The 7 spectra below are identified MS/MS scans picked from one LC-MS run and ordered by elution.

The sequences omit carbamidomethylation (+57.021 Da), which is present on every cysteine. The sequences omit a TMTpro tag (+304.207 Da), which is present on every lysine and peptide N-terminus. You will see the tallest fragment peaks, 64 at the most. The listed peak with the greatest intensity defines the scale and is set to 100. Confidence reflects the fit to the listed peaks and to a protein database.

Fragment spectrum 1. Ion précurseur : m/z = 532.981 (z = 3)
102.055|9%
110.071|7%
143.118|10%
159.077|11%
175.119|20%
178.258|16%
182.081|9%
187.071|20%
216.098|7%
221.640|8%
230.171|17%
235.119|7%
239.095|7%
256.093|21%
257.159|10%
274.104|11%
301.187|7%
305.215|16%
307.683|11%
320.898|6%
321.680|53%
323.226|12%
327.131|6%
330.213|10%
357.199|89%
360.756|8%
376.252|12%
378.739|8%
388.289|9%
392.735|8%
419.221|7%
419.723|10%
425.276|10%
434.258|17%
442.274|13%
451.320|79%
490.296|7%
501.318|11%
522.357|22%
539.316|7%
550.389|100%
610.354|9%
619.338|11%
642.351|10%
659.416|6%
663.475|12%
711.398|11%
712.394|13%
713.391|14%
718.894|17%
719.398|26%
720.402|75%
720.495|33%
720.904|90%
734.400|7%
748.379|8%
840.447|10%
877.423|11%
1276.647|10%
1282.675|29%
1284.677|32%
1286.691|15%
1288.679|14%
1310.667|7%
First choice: ANEEELKR, probability 0.90
What each peak is:
102.055|9% <immonium E>
110.071|7% <none>
143.118|10% <none>
159.077|11% <none>
175.119|20% <y1>
178.258|16% <none>
182.081|9% <none>
187.071|20% <none>
216.098|7% <none>
221.640|8% <none>
230.171|17% <none>
235.119|7% <none>
239.095|7% <none>
256.093|21% <none>
257.159|10% <none>
274.104|11% <none>
301.187|7% <none>
305.215|16% <intact tag>
307.683|11% <none>
320.898|6% <none>
321.680|53% <none>
323.226|12% <none>
327.131|6% <none>
330.213|10% <none>
357.199|89% <none>
360.756|8% <y3 2+>
376.252|12% <b1>
378.739|8% <none>
388.289|9% <none>
392.735|8% <none>
419.221|7% <none>
419.723|10% <none>
425.276|10% <y4 2+>
434.258|17% <none>
442.274|13% <none>
451.320|79% <none>
490.296|7% <b2>
501.318|11% <none>
522.357|22% <none>
539.316|7% <none>
550.389|100% <none>
610.354|9% <none>
619.338|11% <b3>
642.351|10% <none>
659.416|6% <none>
663.475|12% <none>
711.398|11% <none>
712.394|13% <none>
713.391|14% <none>
718.894|17% <none>
719.398|26% <none>
720.402|75% <none>
720.495|33% <none>
720.904|90% <none>
734.400|7% <none>
748.379|8% <b4>
840.447|10% <none>
877.423|11% <b5>
1276.647|10% <none>
1282.675|29% <none>
1284.677|32% <none>
1286.691|15% <none>
1288.679|14% <none>
1310.667|7% <none>
Another precursor seems to contribute: AYATEPHAK (3+), giving y1 = 451.320, y2 = 522.357, b2 = 539.316, b3 = 610.354, y3 = 659.416, b4 = 711.398, b5 = 840.447

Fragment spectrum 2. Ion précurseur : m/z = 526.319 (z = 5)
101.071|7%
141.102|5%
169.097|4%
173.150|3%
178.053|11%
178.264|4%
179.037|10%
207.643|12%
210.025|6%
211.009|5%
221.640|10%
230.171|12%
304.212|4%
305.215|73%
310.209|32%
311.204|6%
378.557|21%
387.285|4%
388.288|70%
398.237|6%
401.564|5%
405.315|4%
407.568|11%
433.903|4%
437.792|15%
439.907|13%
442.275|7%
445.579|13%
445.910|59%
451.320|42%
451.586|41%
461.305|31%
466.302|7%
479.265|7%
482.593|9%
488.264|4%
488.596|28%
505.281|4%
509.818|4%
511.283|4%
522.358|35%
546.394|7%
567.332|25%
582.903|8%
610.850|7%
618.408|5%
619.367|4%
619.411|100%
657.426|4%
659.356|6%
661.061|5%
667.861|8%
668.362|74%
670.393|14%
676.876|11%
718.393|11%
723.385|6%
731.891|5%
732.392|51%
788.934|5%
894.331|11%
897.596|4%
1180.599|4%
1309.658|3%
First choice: HKGSDSDQLKPAK, probability 0.99
What each peak is:
101.071|7% <immonium Q>
141.102|5% <int PA-CO>
169.097|4% <int PA>
173.150|3% <none>
178.053|11% <none>
178.264|4% <none>
179.037|10% <none>
207.643|12% <none>
210.025|6% <none>
211.009|5% <none>
221.640|10% <b1 2+>
230.171|12% <none>
304.212|4% <none>
305.215|73% <intact tag>
310.209|32% <y3 2+>
311.204|6% <b3 3+>
378.557|21% <b5 3+>
387.285|4% <none>
388.288|70% <none>
398.237|6% <none>
401.564|5% <none>
405.315|4% <none>
407.568|11% <b6 3+>
433.903|4% <none>
437.792|15% <b2 2+>
439.907|13% <none>
442.275|7% <b1>
445.579|13% <none>
445.910|59% <b7 3+>
451.320|42% <y1>
451.586|41% <none>
461.305|31% <none>
466.302|7% <b3 2+>
479.265|7% <none>
482.593|9% <none>
488.264|4% <none>
488.596|28% <b8 3+>
505.281|4% <none>
509.818|4% <b4 2+>
511.283|4% <none>
522.358|35% <y2>
546.394|7% <int LK>
567.332|25% <b5 2+>
582.903|8% <y5 2+>
610.850|7% <b6 2+>
618.408|5% <none>
619.367|4% <none>
619.411|100% <y3>
657.426|4% <none>
659.356|6% <b7-H2O 2+>
661.061|5% <none>
667.861|8% <none>
668.362|74% <b7 2+>
670.393|14% <b10 3+>
676.876|11% <none>
718.393|11% <none>
723.385|6% <b8-H2O 2+>
731.891|5% <none>
732.392|51% <b8 2+>
788.934|5% <b9 2+>
894.331|11% <none>
897.596|4% <none>
1180.599|4% <none>
1309.658|3% <none>

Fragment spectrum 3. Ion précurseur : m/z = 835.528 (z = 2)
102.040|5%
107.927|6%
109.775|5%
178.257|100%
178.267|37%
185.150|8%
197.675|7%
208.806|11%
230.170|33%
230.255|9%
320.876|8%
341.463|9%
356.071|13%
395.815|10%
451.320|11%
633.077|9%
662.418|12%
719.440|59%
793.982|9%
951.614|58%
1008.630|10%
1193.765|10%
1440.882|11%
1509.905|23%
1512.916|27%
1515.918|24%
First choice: VKDGPGGK, probability 0.90
What each peak is:
102.040|5% <none>
107.927|6% <none>
109.775|5% <none>
178.257|100% <none>
178.267|37% <none>
185.150|8% <none>
197.675|7% <none>
208.806|11% <none>
230.170|33% <none>
230.255|9% <none>
320.876|8% <none>
341.463|9% <none>
356.071|13% <none>
395.815|10% <none>
451.320|11% <y1>
633.077|9% <none>
662.418|12% <y4>
719.440|59% <y5>
793.982|9% <none>
951.614|58% <b3>
1008.630|10% <b4>
1193.765|10% <none>
1440.882|11% <none>
1509.905|23% <none>
1512.916|27% <none>
1515.918|24% <none>

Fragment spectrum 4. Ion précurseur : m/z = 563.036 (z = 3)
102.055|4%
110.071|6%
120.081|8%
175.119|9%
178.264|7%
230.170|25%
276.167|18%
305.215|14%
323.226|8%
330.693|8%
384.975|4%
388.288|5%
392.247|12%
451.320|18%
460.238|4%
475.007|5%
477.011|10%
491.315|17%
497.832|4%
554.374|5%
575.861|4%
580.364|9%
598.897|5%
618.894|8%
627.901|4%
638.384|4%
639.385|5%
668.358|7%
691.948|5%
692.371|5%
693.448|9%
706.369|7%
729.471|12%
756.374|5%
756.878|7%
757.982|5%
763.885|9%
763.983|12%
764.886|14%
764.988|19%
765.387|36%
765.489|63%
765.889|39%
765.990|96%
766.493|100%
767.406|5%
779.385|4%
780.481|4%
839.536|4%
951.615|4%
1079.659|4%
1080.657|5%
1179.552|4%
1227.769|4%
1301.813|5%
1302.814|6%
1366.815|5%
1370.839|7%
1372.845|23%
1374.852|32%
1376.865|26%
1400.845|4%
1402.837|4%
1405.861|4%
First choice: SVAKLEK, probability 0.90
What each peak is:
102.055|4% <immonium E>
110.071|6% <none>
120.081|8% <none>
175.119|9% <none>
178.264|7% <none>
230.170|25% <none>
276.167|18% <none>
305.215|14% <intact tag>
323.226|8% <none>
330.693|8% <none>
384.975|4% <none>
388.288|5% <none>
392.247|12% <b1>
451.320|18% <y1>
460.238|4% <none>
475.007|5% <none>
477.011|10% <none>
491.315|17% <b2>
497.832|4% <b4 2+>
554.374|5% <b5 2+>
575.861|4% <none>
580.364|9% <y2>
598.897|5% <y5 2+>
618.894|8% <b6 2+>
627.901|4% <none>
638.384|4% <none>
639.385|5% <none>
668.358|7% <none>
691.948|5% <none>
692.371|5% <none>
693.448|9% <y3>
706.369|7% <none>
729.471|12% <none>
756.374|5% <none>
756.878|7% <none>
757.982|5% <none>
763.885|9% <none>
763.983|12% <none>
764.886|14% <none>
764.988|19% <none>
765.387|36% <none>
765.489|63% <none>
765.889|39% <none>
765.990|96% <none>
766.493|100% <none>
767.406|5% <none>
779.385|4% <none>
780.481|4% <none>
839.536|4% <none>
951.615|4% <none>
1079.659|4% <none>
1080.657|5% <none>
1179.552|4% <none>
1227.769|4% <none>
1301.813|5% <none>
1302.814|6% <none>
1366.815|5% <none>
1370.839|7% <none>
1372.845|23% <none>
1374.852|32% <none>
1376.865|26% <none>
1400.845|4% <none>
1402.837|4% <none>
1405.861|4% <none>

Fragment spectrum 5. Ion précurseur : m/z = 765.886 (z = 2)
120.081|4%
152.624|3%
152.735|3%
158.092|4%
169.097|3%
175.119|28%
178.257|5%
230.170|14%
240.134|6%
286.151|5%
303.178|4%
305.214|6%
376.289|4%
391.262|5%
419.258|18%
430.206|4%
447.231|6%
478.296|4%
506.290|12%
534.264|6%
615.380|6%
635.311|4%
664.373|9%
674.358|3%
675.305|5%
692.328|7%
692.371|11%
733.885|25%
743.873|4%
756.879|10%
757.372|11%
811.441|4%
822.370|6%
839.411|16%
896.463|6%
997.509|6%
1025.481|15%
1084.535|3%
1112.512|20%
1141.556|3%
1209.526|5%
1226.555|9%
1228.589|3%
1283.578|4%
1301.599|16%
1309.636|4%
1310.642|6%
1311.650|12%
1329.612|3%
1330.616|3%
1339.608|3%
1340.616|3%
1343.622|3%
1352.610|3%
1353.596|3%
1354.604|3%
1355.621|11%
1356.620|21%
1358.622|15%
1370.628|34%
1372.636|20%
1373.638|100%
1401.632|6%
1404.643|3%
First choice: NSWFGTSGSQR, probability 0.99
What each peak is:
120.081|4% <immonium F>
152.624|3% <none>
152.735|3% <none>
158.092|4% <y1-NH3>
169.097|3% <none>
175.119|28% <y1>
178.257|5% <none>
230.170|14% <none>
240.134|6% <none>
286.151|5% <y2-NH3>
303.178|4% <y2>
305.214|6% <intact tag>
376.289|4% <none>
391.262|5% <a1>
419.258|18% <b1>
430.206|4% <y4-NH3>
447.231|6% <y4>
478.296|4% <a2>
506.290|12% <b2>
534.264|6% <y5>
615.380|6% <none>
635.311|4% <y6>
664.373|9% <a3>
674.358|3% <b3-H2O>
675.305|5% <y7-NH3>
692.328|7% <y7>
692.371|11% <b3>
733.885|25% <none>
743.873|4% <none>
756.879|10% <p-H2O 2+>
757.372|11% <p-NH3 2+>
811.441|4% <none>
822.370|6% <y8-NH3>
839.411|16% <none>
896.463|6% <b5>
997.509|6% <b6>
1025.481|15% <y9>
1084.535|3% <b7>
1112.512|20% <y10>
1141.556|3% <b8>
1209.526|5% <none>
1226.555|9% <none>
1228.589|3% <b9>
1283.578|4% <none>
1301.599|16% <none>
1309.636|4% <none>
1310.642|6% <none>
1311.650|12% <none>
1329.612|3% <none>
1330.616|3% <none>
1339.608|3% <none>
1340.616|3% <none>
1343.622|3% <none>
1352.610|3% <none>
1353.596|3% <none>
1354.604|3% <none>
1355.621|11% <none>
1356.620|21% <none>
1358.622|15% <none>
1370.628|34% <none>
1372.636|20% <none>
1373.638|100% <none>
1401.632|6% <none>
1404.643|3% <none>

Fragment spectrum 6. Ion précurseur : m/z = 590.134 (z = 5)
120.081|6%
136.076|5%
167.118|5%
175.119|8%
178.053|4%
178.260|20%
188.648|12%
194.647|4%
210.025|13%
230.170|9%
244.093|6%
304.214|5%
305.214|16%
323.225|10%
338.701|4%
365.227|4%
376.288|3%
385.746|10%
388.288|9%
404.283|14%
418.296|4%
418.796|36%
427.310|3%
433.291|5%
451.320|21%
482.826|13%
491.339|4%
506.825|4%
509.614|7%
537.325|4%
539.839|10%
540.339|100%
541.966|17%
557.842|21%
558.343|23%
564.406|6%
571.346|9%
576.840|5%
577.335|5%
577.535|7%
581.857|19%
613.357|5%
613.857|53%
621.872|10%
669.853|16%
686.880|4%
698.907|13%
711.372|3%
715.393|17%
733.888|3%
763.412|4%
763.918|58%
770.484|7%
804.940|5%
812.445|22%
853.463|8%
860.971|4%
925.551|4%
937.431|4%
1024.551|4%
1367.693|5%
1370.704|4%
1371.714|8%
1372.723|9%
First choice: VKQDM(ox)PPPGGYGPIDYKR, probability 0.99
What each peak is:
120.081|6% <none>
136.076|5% <immonium Y>
167.118|5% <none>
175.119|8% <y1>
178.053|4% <none>
178.260|20% <none>
188.648|12% <none>
194.647|4% <none>
210.025|13% <none>
230.170|9% <none>
244.093|6% <int QD>
304.214|5% <y2 2+>
305.214|16% <intact tag>
323.225|10% <none>
338.701|4% <none>
365.227|4% <none>
376.288|3% <a1>
385.746|10% <y3 2+>
388.288|9% <none>
404.283|14% <b1>
418.296|4% <none>
418.796|36% <b2 2+>
427.310|3% <none>
433.291|5% <none>
451.320|21% <none>
482.826|13% <b3 2+>
491.339|4% <none>
506.825|4% <none>
509.614|7% <y11 3+>
537.325|4% <none>
539.839|10% <none>
540.339|100% <b4 2+>
541.966|17% <y12 3+>
557.842|21% <none>
558.343|23% <none>
564.406|6% <none>
571.346|9% <none>
576.840|5% <y7 2+>
577.335|5% <p-CH4SO 5+>
577.535|7% <p-CH4SO 5+ isotope>
581.857|19% <none>
613.357|5% <none>
613.857|53% <b5 2+>
621.872|10% <none>
669.853|16% <none>
686.880|4% <y9 2+>
698.907|13% <none>
711.372|3% <none>
715.393|17% <y10 2+>
733.888|3% <none>
763.412|4% <none>
763.918|58% <y11 2+>
770.484|7% <y3>
804.940|5% <none>
812.445|22% <y12 2+>
853.463|8% <none>
860.971|4% <y13 2+>
925.551|4% <none>
937.431|4% <none>
1024.551|4% <none>
1367.693|5% <none>
1370.704|4% <none>
1371.714|8% <none>
1372.723|9% <none>

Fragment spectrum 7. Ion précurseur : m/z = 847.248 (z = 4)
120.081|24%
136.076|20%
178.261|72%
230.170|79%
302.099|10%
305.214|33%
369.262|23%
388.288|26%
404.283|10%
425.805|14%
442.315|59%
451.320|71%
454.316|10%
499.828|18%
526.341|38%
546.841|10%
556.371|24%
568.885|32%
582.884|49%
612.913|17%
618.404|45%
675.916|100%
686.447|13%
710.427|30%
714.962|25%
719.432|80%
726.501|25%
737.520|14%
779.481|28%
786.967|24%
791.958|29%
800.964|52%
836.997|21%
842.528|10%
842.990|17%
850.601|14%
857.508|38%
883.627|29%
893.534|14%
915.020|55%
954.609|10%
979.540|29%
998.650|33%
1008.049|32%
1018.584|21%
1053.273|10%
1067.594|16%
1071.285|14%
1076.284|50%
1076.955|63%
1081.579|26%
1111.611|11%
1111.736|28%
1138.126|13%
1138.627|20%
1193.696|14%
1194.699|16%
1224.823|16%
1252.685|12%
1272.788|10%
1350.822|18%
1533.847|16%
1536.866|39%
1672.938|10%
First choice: KLGGSLADSYLDEGFLLDKK, probability 0.99
What each peak is:
120.081|24% <immonium F>
136.076|20% <immonium Y>
178.261|72% <none>
230.170|79% <none>
302.099|10% <int DEG>
305.214|33% <intact tag>
369.262|23% <b1 2+>
388.288|26% <none>
404.283|10% <none>
425.805|14% <b2 2+>
442.315|59% <y2 2+>
451.320|71% <y1>
454.316|10% <b3 2+>
499.828|18% <y3 2+>
526.341|38% <b5 2+>
546.841|10% <none>
556.371|24% <y4 2+>
568.885|32% <none>
582.884|49% <b6 2+>
612.913|17% <y5 2+>
618.404|45% <b7 2+>
675.916|100% <b8 2+>
686.447|13% <y6 2+>
710.427|30% <b9-H2O 2+>
714.962|25% <y7 2+>
719.432|80% <b9 2+>
726.501|25% <none>
737.520|14% <b1>
779.481|28% <y8 2+>
786.967|24% <none>
791.958|29% <b10-H2O 2+>
800.964|52% <b10 2+>
836.997|21% <y9 2+>
842.528|10% <none>
842.990|17% <p-NH3 4+>
850.601|14% <b2>
857.508|38% <b11 2+>
883.627|29% <y2>
893.534|14% <y10 2+>
915.020|55% <b12 2+>
954.609|10% <none>
979.540|29% <b13 2+>
998.650|33% <y3>
1008.049|32% <b14 2+>
1018.584|21% <y12 2+>
1053.273|10% <none>
1067.594|16% <none>
1071.285|14% <none>
1076.284|50% <none>
1076.955|63% <none>
1081.579|26% <b15 2+>
1111.611|11% <y14 2+>
1111.736|28% <y4>
1138.126|13% <b16 2+>
1138.627|20% <b16 2+ isotope>
1193.696|14% <none>
1194.699|16% <none>
1224.823|16% <y5>
1252.685|12% <none>
1272.788|10% <none>
1350.822|18% <b8>
1533.847|16% <none>
1536.866|39% <none>
1672.938|10% <none>

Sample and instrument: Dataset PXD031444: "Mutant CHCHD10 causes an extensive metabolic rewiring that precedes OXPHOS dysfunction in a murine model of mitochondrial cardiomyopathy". Sample source (organism): Mus musculus. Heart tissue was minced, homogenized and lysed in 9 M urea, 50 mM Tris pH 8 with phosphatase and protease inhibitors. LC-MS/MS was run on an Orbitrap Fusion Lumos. Experimental condition: material: heart. Digest: trypsin. Instrument: Orbitrap Fusion Lumos (fragmentation by HCD).